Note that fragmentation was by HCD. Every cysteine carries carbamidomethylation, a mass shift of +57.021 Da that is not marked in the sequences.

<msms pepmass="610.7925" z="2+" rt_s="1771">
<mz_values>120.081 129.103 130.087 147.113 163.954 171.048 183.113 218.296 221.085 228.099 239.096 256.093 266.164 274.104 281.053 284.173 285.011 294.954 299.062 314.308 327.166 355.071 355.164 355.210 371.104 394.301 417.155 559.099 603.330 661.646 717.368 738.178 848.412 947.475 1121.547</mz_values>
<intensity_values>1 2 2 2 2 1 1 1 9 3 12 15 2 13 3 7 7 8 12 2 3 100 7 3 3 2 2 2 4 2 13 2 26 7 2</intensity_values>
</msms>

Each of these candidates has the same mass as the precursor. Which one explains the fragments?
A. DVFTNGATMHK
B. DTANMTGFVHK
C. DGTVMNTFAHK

Choose C, DGTVMNTFAHK. Matched b and y fragment ions: 2 for A, 2 for B and 8 for C.

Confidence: almost certain
Peak assignments:
mz,ion
147.113,y1+
284.173,y2+
355.210,y3+
603.330,y5+
717.368,y6+
848.412,y7+
947.475,y8+
274.104,b3+
129.103,y1-H2O+
130.087,y1-NH3+
266.164,y2-H2O+
256.093,b3-H2O+
355.164,b4-H2O+
120.081,immonium F